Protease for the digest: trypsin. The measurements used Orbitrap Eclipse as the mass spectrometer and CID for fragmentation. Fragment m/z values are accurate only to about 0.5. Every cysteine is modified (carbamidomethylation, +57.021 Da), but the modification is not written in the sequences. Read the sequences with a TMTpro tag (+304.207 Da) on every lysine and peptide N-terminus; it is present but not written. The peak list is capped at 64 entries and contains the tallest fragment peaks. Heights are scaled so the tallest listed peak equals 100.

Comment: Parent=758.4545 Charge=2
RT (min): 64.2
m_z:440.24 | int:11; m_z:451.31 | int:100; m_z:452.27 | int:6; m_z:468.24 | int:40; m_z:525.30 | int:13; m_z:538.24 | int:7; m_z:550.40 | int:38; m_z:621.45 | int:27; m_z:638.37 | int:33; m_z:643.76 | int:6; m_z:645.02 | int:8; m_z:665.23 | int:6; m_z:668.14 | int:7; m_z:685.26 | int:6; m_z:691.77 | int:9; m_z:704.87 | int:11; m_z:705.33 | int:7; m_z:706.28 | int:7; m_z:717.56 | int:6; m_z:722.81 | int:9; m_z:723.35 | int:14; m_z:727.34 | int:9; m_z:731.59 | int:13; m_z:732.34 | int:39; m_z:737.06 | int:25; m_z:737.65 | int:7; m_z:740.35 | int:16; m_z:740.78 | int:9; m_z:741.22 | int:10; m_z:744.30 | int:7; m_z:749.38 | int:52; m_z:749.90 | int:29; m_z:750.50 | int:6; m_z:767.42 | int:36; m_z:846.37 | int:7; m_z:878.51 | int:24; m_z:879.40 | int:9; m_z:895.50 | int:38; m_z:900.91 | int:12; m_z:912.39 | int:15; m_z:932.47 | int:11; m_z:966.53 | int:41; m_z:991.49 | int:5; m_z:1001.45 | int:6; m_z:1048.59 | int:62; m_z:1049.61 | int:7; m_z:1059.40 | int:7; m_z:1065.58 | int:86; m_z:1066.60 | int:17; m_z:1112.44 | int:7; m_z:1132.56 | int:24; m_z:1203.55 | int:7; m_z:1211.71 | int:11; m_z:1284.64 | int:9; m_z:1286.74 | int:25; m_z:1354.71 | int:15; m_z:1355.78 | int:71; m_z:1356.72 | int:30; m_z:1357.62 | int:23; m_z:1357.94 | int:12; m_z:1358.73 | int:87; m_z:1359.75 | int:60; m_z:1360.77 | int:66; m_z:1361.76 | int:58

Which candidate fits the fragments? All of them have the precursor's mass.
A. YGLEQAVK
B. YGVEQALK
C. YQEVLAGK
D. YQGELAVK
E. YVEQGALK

Final answer: A, YGLEQAVK.

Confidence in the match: confident
Explained peaks:
m/z 440.24: a1
m/z 451.31: y1
m/z 452.27: y1 isotope
m/z 468.24: b1
m/z 525.30: b2
m/z 550.40: y2
m/z 621.45: y3
m/z 638.37: b3
m/z 767.42: b4
m/z 878.51: y5
m/z 879.40: y5 isotope
m/z 895.50: b5
m/z 966.53: b6
m/z 991.49: y6
m/z 1048.59: y7
m/z 1049.61: y7 isotope
m/z 1065.58: b7
m/z 1066.60: b7 isotope